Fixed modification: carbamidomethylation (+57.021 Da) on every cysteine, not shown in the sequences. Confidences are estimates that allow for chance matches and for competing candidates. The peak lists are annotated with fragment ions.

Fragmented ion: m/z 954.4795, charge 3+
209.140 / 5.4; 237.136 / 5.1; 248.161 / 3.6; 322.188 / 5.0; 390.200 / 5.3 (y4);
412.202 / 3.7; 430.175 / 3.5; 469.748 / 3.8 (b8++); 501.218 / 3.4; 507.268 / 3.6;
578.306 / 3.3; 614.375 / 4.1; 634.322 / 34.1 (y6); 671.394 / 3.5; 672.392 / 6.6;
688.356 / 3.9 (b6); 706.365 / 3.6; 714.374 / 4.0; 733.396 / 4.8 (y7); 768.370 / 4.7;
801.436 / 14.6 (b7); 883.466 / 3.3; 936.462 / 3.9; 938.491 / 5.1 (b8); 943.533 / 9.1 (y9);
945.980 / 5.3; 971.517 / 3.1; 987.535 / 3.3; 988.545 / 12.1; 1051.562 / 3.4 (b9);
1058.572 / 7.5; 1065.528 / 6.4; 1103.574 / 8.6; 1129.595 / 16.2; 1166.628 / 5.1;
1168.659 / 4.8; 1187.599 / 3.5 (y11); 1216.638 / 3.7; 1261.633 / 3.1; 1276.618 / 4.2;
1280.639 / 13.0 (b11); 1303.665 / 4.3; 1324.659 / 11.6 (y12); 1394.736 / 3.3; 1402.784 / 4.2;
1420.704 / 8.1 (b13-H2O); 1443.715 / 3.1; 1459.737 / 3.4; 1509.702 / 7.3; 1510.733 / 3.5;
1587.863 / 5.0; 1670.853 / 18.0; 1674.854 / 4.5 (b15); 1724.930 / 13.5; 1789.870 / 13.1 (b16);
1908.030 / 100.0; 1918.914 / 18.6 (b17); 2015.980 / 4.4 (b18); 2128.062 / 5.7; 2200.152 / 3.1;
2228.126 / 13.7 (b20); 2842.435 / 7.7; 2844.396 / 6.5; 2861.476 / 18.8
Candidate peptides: {"RIETGMIHINDGTVHDEPIVPFGGEK": "99%"}
Backbone bonds with an ion: 13 of 25
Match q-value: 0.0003
Source protein: Aldehyde dehydrogenase YfmT (yfmT, A0ABY3Z0V0)
Residues: 427-452

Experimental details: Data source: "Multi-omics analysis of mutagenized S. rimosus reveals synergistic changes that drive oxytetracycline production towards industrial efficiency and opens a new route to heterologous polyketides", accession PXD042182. Source species: Streptomyces rimosus subsp. rimosus. The sample: material: cells. The sample was digested using trypsin. The experiment used Q Exactive HF as its mass spectrometer. The peak lists were processed by MaxQuant, which moves fragments of known charge to their 1+ m/z.